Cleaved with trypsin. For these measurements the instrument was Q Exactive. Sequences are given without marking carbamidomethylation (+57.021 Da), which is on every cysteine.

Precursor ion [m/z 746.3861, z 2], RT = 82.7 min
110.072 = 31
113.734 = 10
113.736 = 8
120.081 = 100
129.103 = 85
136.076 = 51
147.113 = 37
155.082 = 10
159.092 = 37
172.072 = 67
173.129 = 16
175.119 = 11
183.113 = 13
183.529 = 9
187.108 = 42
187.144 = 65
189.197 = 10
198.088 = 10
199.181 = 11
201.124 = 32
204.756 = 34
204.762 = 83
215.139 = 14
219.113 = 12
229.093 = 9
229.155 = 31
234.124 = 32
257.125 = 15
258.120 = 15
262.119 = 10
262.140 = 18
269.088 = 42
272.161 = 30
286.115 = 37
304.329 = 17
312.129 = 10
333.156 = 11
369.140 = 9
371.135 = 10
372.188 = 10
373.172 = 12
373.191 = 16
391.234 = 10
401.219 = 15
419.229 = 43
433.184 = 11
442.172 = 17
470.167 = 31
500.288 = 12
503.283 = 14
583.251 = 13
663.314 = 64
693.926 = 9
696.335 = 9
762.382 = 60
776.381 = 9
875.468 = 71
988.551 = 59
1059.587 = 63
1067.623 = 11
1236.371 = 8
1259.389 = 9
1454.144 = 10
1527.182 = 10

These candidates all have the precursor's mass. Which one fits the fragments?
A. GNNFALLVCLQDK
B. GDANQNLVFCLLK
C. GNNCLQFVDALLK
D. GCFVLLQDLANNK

Chosen: A (GNNFALLVCLQDK). Looking at matched b and y ions, we get 11 for A, 1 for B, 3 for C and 1 for D.

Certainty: 99%
Fragment matches:
  120.081 imm F
  129.103 y1-H2O
  147.113 y1
  172.072 b2
  219.113 int. FA
  229.093 int. NN
  234.124 int. NF-CO
  258.120 a3
  262.119 int. NF
  262.140 y2
  269.088 b3-NH3
  286.115 b3
  333.156 int. NFA
  372.188 y3-H2O
  373.172 y3-NH3
  373.191 int. LVC
  433.184 b4
  503.283 y4
  663.314 y5
  762.382 y6
  875.468 y7
  988.551 y8
  1059.587 y9